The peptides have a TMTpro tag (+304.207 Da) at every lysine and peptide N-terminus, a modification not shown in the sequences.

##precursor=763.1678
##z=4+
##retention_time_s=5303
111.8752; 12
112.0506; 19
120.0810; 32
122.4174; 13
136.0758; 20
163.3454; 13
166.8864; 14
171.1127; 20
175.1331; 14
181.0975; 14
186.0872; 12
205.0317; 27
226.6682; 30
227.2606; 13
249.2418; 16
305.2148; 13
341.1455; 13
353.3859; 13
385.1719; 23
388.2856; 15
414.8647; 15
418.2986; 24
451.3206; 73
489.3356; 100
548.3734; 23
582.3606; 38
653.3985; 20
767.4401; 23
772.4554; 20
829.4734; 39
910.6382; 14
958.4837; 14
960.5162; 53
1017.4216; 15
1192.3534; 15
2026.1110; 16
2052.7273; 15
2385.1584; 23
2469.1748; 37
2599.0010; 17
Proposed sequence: LAPAN[+0.9840]GMPTGENVISVAELINAMK (confidence 0.85)
PTMs: deamidation on N5 | Mass error: -2.1 ppm | Bond coverage: 9 of 23 | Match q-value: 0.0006 | Taxon: Homo sapiens | Measured neutral mass: 3048.642 Da | Residues whose order the peaks leave open: P3-N5, P8-I20
Peaks accounted for:
* 171.1127 = internal VA
* 186.0872 = internal NA
* 305.2148 = tag ion
* 341.1455 = internal PAN[+0.9840]G
* 385.1719 = internal PTGE
* 418.2986 = b1
* 451.3206 = y1
* 489.3356 = b2
* 582.3606 = y2
* 653.3985 = y3
* 767.4401 = y4
* 772.4554 = b5
* 829.4734 = b6
* 960.5162 = b7

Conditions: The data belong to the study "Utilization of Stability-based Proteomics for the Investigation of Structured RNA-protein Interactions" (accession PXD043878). This sample is of Homo sapiens origin. Sample details: strain: LNCaP; material: nuclear lysate. Peptides were generated by digestion with trypsin. Spectra from Orbitrap Exploris 480, fragmentation method HCD.